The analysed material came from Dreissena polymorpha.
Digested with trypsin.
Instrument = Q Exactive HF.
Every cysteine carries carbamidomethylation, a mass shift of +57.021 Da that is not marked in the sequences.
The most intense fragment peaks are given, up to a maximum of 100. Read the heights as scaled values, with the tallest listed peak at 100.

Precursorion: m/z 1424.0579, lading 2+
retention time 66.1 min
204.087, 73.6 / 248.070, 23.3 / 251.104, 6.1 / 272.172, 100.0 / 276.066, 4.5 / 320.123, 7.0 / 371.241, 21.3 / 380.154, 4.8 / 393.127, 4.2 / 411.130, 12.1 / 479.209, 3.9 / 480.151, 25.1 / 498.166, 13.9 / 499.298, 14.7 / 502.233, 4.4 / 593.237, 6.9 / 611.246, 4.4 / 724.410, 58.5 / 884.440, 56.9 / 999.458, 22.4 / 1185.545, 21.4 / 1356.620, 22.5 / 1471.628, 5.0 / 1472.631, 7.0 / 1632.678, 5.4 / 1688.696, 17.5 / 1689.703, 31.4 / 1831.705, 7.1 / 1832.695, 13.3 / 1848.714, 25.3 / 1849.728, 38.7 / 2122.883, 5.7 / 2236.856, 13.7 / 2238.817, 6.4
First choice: SCYSIDCICGCDGNWDCPQQVPR 99%
Modified residues: only the fixed ones; Chemical formula: C114H171N35O41S5; Precursor error: +1.3 ppm; Intensity explained: 85%; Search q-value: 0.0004; From protein: Uncharacterized protein (DPMN_031324, A0A9D4RH80); Position in protein: 2576-2598; Neutral mass: 2846.101 Da
Peak annotations: 248.070 -> b2 | 251.104 -> int. YS | 272.172 -> y2 | 276.066 -> int. DC | 371.241 -> y3 | 393.127 -> b3-H2O | 411.130 -> b3 | 479.209 -> int. YSID | 480.151 -> b4-H2O | 498.166 -> b4 | 499.298 -> y4 | 502.233 -> int. IDCI | 593.237 -> b5-H2O | 611.246 -> b5 | 724.410 -> y6 | 884.440 -> y7 | 999.458 -> y8 | 1185.545 -> y9 | 1356.620 -> y11 | 1471.628 -> y12 | 1472.631 -> y12 13C | 1688.696 -> y14 | 1689.703 -> y14 13C | 1831.705 -> y15-NH3 | 1832.695 -> y15-NH3 13C | 1848.714 -> y15 | 1849.728 -> y15 13C | 2236.856 -> y18